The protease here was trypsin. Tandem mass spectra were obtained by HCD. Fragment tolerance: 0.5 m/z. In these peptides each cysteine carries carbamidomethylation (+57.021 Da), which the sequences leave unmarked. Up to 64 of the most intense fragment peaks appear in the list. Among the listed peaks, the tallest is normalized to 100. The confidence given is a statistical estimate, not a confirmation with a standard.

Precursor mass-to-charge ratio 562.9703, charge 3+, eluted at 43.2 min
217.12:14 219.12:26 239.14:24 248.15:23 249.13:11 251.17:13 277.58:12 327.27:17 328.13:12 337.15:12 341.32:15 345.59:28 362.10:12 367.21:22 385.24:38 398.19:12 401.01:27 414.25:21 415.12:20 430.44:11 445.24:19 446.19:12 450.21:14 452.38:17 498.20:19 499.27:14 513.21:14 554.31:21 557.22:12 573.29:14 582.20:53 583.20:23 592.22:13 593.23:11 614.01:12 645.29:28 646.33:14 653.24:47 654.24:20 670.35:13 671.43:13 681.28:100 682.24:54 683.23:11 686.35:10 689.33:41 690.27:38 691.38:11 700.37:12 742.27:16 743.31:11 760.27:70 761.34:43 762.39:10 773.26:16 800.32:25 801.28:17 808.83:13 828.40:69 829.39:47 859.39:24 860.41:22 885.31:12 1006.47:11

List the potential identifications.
{"AADRPAVFVDFLHTK": "very strong, 99%"}

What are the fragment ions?
248.15,y2
341.32,b7++
385.24,y3
430.44,y7++
498.20,y4
557.22,parent-H2O+++
582.20,b6
583.20,b6 13C
645.29,y5
646.33,y5 13C
681.28,b7
682.24,b7 13C
742.27,y6-H2O
760.27,y6
761.34,y6 13C
808.83,y14++
828.40,b8
829.39,b8 13C
859.39,y7
1006.47,y8

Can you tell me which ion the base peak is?
Ion b7 is the peak at m/z 681.28: the first 7 residues (AADRPAV), charge 1+.

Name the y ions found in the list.
y2, y3, y4, y5, y6, y7, y8 and y14.

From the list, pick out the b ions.
b6, b7 and b8.

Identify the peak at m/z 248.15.
The m/z 248.15 peak is y2, meaning the last 2 residues (TK), charge 1+.